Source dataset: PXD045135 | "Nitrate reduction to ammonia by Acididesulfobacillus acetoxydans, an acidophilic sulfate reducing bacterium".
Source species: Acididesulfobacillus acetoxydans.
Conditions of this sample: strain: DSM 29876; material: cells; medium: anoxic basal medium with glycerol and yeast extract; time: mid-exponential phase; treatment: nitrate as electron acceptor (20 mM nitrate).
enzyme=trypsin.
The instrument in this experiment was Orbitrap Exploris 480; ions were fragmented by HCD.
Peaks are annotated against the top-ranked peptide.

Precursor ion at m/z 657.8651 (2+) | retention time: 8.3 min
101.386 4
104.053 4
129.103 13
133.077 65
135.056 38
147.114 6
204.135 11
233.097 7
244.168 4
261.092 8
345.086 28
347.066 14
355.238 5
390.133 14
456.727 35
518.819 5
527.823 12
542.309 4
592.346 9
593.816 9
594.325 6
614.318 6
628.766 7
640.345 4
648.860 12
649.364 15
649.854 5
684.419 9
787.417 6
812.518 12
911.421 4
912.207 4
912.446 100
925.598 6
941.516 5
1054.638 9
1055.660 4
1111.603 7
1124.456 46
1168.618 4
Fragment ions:
  147.114 y1 +K
  204.135 y2 +G
  684.419 y7
  812.518 y8 +K
  925.598 y9 +I
  1054.638 y10 +E
  527.823 y10 2+
  592.346 y11 2+ +E
  261.092 b2 +ME
  390.133 b3 +E
  787.417 b6 +IKR
  1111.603 b10
  1168.618 b11 +G
  129.103 y1-H2O
  518.819 y10-H2O 2+
  233.097 a2
  648.860 prec-H2O 2+
  104.053 imm. M
  649.364 prec-H2O 2+ isotope
Leading candidate: MEEIKRPAGVGK
ID confidence: 99%
Next best: none
PTMs: none; Calculated monoisotopic mass: 1313.7126 Da; Precursor mass error: +2.3 ppm; Share of listed intensity explained: 30%; Source protein: Rieske (2Fe-2S) iron-sulfur domain protein (DEACI_0718, A0A8S0W6Q6); Location: 1-12